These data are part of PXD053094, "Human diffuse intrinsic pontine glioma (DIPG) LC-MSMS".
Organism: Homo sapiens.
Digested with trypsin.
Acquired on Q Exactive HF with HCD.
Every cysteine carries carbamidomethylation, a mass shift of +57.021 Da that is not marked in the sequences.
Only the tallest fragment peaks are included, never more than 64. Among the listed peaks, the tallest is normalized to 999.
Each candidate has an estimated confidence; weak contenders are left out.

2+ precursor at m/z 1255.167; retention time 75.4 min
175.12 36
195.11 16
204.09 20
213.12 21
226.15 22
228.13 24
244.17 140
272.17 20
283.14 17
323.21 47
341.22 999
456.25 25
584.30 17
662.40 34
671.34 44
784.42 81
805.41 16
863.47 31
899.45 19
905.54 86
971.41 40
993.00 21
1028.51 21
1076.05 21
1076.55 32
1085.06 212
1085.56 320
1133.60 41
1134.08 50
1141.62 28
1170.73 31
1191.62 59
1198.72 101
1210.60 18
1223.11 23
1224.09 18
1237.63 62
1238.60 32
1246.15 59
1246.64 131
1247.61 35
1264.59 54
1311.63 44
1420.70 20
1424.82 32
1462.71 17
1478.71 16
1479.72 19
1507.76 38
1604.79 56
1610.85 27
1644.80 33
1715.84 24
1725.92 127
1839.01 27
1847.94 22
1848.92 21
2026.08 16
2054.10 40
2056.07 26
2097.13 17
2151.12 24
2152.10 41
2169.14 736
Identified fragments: y2+ = 244.17; y4+ = 456.25; y5+ = 584.30; y6+ = 671.34; y7+ = 784.42; y8+ = 899.45; y11+ = 1311.63; y13+ = 1507.76; y14+ = 1604.79; y16+ = 1847.94; y17++ = 993.00; y18++ = 1028.51; y20++ = 1141.62; b2+ = 228.13; b3+ = 341.22; b6+ = 662.40; b8+ = 905.54; b11+ = 1198.72; b13+ = 1424.82; b14+ = 1610.85; b15+ = 1725.92; b15++ = 863.47; b16+ = 1839.01; b18+ = 2054.10; b19+ = 2169.14; b19++ = 1085.06; b20++ = 1133.60; y2-H2O+ = 226.15; b3-H2O+ = 323.21; b19-H2O+ = 2151.12; b19-NH3+ = 2152.10; b19-H2O++ = 1076.05; b19-NH3++ = 1076.55; a18+ = 2026.08; prec-H2O++ = 1246.15; prec-NH3++ = 1246.64; PP internal = 195.11; b19++ 13C = 1085.56
Sequence: LNLLAHSRPPVPEWDISQDPPK, probability 0.99
Chemical formula: C114H177N31O33
Calculated mass: 2508.3125 Da
Matched intensity: 84%
Bond coverage: 16 of 21
From protein: Nucleolar protein 6 (NOL6, Q9H6R4)
Species: Homo sapiens
Observed mass: 2508.319 Da